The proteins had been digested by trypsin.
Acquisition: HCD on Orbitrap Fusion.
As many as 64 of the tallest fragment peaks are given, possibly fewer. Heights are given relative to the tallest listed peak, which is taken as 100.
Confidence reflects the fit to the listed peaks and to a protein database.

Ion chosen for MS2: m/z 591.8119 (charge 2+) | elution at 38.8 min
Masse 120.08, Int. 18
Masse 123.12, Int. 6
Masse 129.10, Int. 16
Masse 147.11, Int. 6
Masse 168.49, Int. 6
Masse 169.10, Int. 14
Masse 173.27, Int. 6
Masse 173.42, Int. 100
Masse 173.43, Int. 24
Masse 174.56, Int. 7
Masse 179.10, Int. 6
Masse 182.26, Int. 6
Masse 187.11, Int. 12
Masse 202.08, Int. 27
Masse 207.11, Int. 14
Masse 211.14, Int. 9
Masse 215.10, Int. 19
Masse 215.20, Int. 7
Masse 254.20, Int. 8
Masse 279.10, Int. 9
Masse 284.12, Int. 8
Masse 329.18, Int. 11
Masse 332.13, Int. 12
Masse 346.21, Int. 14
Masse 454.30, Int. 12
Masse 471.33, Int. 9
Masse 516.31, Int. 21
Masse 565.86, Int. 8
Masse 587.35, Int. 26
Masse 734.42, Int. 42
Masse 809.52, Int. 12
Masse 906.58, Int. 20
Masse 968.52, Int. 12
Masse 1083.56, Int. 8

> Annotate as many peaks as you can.
y1 +K (147.11); y3 +QA (346.21); y5 +GI (516.31); y6 +A (587.35); y7 +F (734.42); y9 +SF (968.52); b2 +VD (215.10); y1-H2O (129.10); y3-NH3 (329.18); b3-H2O (284.12); a2 (187.11); imm. F (120.08)

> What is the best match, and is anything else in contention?
VDSFFAGIQAK [99%]

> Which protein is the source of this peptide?
Reticulon (rtn2a, A0A1S3SX73, Salmo salar), residues 432 to 442 (shared; other genes: 1).

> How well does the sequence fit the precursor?
From the calculated m/z, 591.8113, an error of +1.0 ppm follows.